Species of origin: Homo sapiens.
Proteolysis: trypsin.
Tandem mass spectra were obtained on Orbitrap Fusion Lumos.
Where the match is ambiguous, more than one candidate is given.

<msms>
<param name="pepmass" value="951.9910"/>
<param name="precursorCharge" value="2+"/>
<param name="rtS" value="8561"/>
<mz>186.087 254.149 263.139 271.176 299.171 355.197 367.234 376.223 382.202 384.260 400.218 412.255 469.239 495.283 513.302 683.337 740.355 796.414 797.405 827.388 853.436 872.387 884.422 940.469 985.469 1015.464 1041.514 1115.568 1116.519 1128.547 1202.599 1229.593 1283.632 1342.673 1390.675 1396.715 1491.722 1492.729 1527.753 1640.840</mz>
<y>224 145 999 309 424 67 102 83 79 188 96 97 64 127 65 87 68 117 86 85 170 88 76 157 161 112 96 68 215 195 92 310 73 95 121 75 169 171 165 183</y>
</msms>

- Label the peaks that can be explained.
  {"y2+": 263.14, "b4+": 299.17, "a4+": 271.18, "b3+": 186.09, "a5+": 384.26, "b17+": 1640.84, "y14+ M+1": 1492.73, "y14+": 1491.72, "b16+": 1527.75, "y13+": 1390.68, "b5+": 412.26, "y11+": 1202.60, "y3+": 376.22, "b15+": 1396.72, "b14+": 1283.63, "y10+": 1115.57, "b6+": 513.30}

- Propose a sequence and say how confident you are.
  GGALLTSTSGPGFHLMLPF (0.99)

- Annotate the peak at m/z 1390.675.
  Identity of m/z 1390.675: y13+ - the last 13 residues (STSGPGFHLMLPF), charge 1+.

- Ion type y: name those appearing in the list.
  y2, y3, y10, y11, y13 and y14.